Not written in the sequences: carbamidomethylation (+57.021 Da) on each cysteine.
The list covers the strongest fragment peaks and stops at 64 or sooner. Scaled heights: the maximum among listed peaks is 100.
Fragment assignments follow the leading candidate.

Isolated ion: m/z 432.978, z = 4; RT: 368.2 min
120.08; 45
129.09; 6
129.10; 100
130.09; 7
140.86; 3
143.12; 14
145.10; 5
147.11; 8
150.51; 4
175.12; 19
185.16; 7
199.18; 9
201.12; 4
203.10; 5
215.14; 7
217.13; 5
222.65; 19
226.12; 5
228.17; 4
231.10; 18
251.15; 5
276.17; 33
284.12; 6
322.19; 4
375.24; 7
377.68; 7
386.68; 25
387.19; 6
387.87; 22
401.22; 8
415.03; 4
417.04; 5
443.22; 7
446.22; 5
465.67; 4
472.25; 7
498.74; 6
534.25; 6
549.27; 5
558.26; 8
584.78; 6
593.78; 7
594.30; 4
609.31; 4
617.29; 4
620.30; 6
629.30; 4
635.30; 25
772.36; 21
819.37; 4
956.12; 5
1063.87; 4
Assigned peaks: 175.12 -> y1 | 276.17 -> y2 | 534.25 -> y4 | 635.30 -> y5 | 772.36 -> y6 | 386.68 -> y6++ | 443.22 -> y7++ | 558.26 -> y9++ | 593.78 -> y10++ | 629.30 -> y11++ | 228.17 -> b2 | 375.24 -> b3 | 617.29 -> y5-H2O | 377.68 -> y6-H2O++ | 498.74 -> y8-H2O++ | 549.27 -> y9-H2O++ | 584.78 -> y10-H2O++ | 620.30 -> y11-H2O++ | 203.10 -> internal TE-CO | 231.10 -> internal TE | 251.15 -> internal LH | 120.08 -> immonium F
Interpretation: VKFPAATELHTEETR (0.99)
Elemental formula: C76H121N21O25; Monoisotopic mass: 1727.8842 Da; Explained intensity: 48%; Bond coverage: 11 of 14; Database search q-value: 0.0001; Observed mass: 1727.883 Da; Stretches of unproven order: V1-K2, T7-E8

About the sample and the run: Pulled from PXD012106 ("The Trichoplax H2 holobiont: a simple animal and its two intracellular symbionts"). Sample source (organism): Trichoplax sp. H2. Metaproteomics of whole Trichoplax H2 animals hosting two intracellular bacterial symbionts. Pooled samples of 10 or 30 individuals were analysed to characterise symbiont physiology. No experimental contrast between conditions is designed. The proteins underwent trypsin digestion. The mass spectrometer used was Q Exactive, with HCD as the fragmentation method.